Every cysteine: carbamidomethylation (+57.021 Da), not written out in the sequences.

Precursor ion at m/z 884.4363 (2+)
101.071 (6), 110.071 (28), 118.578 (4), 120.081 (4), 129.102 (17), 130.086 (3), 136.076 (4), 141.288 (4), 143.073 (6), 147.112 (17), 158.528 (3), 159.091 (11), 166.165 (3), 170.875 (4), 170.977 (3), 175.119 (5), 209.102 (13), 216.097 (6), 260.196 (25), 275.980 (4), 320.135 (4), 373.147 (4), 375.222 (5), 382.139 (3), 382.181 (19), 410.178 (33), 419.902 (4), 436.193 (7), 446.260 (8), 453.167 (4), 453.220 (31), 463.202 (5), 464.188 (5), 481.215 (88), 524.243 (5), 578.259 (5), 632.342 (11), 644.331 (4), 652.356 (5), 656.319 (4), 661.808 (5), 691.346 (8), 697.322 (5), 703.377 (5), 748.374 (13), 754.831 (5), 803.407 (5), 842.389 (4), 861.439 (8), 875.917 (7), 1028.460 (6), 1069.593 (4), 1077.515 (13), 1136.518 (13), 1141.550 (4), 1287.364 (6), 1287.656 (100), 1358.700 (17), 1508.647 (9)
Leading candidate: SGQHAPISESAAWADLK
Assignment confidence: very strong
Runners-up: none
Calculated mass: 1766.8588 Da
Precursor mass error: -0.4 ppm
Matched intensity: 84%
Measured neutral mass: 1766.858 Da
Annotation: y1 147.112; y2 260.196; y3 375.222; y4 446.260; y5 632.342; y6 703.377; y8 861.439; y10 1077.515; y12 1287.656; y12^2+ 644.331; y13 1358.700; y14^2+ 748.374; b4 410.178; b5 481.215; b6 578.259; b7 691.346; b12 1136.518; b13^2+ 661.808; b14^2+ 697.322; b15 1508.647; b15^2+ 754.831; y1-H2O 129.102; y1-NH3 130.086; y15-H2O^2+ 803.407; b5-H2O 463.202; b5-NH3 464.188; b11-H2O^2+ 524.243; a4 382.181; a5 453.220; p-NH3^2+ 875.917; int. HA 209.102; int. WAD 373.147; imm(Q) 101.071; imm(H) 110.071; imm(W) 159.091

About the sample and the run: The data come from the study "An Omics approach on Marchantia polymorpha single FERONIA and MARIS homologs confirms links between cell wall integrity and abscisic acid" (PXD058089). Sample species: Marchantia polymorpha. Recorded for this sample: run type: fraction series; material: thallus with rhizoids; pooled conditions: Tak-1, Tak-2, Mpfer-1, Mpmri-1; extract: strong cation exchange fractionation; fraction: SCX fraction 8. Peptides were generated by digestion with trypsin. MS2 spectra: HCD, acquired on Q Exactive Plus.